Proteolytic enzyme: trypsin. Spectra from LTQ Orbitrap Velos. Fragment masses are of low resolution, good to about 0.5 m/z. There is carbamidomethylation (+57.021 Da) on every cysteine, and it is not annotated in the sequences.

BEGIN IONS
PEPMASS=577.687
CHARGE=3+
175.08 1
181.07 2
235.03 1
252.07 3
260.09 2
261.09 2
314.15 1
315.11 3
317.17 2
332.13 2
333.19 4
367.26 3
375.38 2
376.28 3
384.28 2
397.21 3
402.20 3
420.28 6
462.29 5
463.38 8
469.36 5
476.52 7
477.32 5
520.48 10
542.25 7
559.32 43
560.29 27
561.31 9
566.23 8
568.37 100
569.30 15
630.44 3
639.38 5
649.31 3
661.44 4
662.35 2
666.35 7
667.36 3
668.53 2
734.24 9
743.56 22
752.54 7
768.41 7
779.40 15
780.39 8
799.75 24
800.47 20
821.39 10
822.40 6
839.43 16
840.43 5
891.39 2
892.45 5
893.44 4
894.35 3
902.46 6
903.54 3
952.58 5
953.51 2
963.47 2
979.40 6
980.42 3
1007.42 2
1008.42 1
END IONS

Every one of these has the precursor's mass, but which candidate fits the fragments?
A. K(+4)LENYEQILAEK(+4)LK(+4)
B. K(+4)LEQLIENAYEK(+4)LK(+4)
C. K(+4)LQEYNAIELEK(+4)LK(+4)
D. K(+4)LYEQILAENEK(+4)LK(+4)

D; K(+4)LYEQILAENEK(+4)LK(+4). Count of matched b and y ions: 7 for A, 6 for B, 10 for C and 17 for D.

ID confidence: 0.99
Ions assigned:
m/z 639.38: y(5)
m/z 768.41: y(6) +E
m/z 839.43: y(7) +A
m/z 420.28: y(7)^2
m/z 952.58: y(8) +L
m/z 743.56: y(12)^2
m/z 799.75: y(13)^2 +L
m/z 666.35: b(5)
m/z 779.40: b(6) +I
m/z 892.45: b(7) +L
m/z 963.47: b(8) +A
m/z 821.39: y(7)-H2O
m/z 649.31: b(5)-NH3
m/z 734.24: b(12)^2 or y(12)-H2O^2
m/z 667.36: b(5) 13C
m/z 780.39: b(6) 13C
m/z 822.40: y(7)-H2O 13C
m/z 840.43: y(7) 13C
m/z 953.51: y(8) 13C